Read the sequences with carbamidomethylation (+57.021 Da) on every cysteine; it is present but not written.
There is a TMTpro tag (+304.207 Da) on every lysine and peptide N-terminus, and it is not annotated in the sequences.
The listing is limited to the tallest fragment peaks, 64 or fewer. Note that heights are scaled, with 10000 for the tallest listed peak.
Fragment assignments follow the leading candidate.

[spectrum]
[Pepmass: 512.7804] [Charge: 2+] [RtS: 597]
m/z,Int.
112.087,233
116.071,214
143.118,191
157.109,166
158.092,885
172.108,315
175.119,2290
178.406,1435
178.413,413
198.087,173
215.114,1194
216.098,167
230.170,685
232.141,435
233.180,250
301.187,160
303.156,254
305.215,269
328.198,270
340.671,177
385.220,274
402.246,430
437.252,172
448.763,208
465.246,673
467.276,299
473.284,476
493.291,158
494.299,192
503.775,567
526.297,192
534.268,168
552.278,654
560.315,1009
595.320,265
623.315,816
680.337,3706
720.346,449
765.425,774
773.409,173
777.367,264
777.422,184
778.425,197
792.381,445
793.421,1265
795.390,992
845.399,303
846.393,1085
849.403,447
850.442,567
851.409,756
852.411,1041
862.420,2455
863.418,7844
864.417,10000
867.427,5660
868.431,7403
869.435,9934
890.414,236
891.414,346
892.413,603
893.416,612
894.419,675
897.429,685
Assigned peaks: 175.119 (y1), 232.141 (y2), 402.246 (y4), 473.284 (y5), 560.315 (y6), 465.246 (b1), 552.278 (b2), 623.315 (b3), 680.337 (b4), 793.421 (b5), 850.442 (b6), 157.109 (y1-H2O), 158.092 (y1-NH3), 215.114 (y2-NH3), 328.198 (y3-NH3), 385.220 (y4-NH3), 534.268 (b2-H2O), 437.252 (a1), 595.320 (a3), 765.425 (a5), 503.775 (parent-H2O 2+), 198.087 (internal SAG-H2O), 216.098 (internal SAG), 112.087 (immonium R-NH3), 305.215 (intact tag)
Matches:
* CSAGIGR [very strong, 99%]
PTMs: only the fixed ones; Chemical formula: C35[13C]7H74N12[15N]2O13S; Theoretical neutral mass: 1023.5456 Da; Matched intensity: 24%; Backbone bonds with an ion: 6 of 6; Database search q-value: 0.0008; Neutral mass: 1023.546 Da

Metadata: Source organism: Homo sapiens. The sample was digested using trypsin. Data were collected with HCD fragmentation on Orbitrap Fusion Lumos.